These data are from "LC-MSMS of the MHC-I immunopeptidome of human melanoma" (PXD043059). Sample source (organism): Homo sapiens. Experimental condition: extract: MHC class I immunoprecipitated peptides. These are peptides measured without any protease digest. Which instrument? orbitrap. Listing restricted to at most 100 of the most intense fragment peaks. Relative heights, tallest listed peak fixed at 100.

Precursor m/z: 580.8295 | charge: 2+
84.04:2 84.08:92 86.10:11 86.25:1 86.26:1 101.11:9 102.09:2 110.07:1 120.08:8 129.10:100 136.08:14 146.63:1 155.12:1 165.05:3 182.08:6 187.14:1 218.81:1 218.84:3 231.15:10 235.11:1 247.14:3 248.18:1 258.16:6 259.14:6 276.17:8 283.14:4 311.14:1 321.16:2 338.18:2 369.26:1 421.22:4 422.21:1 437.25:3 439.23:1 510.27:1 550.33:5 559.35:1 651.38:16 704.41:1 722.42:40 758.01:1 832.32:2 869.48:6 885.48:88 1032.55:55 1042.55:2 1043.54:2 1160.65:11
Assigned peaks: immonium K-NH3 = 84.08; immonium L/I = 86.10; a1 = 101.11; immonium F = 120.08; immonium Y = 136.08; y1 = 182.08; int(YA) = 235.11; a2 = 248.18; b2-H2O = 258.16; b2-NH3 = 259.14; b2 = 276.17; int(FY-CO) = 283.14; int(FY) = 311.14; y2-NH3 = 321.16; y2 = 338.18; int(LVR) = 369.26; b3-H2O = 421.22; b3-NH3 = 422.21; y3 = 437.25; b3 = 439.23; b4 = 510.27; y4 = 550.33; y5 = 651.38; y6-H2O = 704.41; y6 = 722.42; y7 = 885.48; y8 = 1032.55; precursor = 1160.65
Proposed peptides:
1) KFYATLVRY (99%)
Explained intensity: 73%
Cleavages seen: 8 of 8
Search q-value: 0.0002
From protein: AT-rich interactive domain-containing protein 1B (ARID1B, Q8NFD5)
Position in protein: 2180-2188
Precursor neutral mass: 1159.644 Da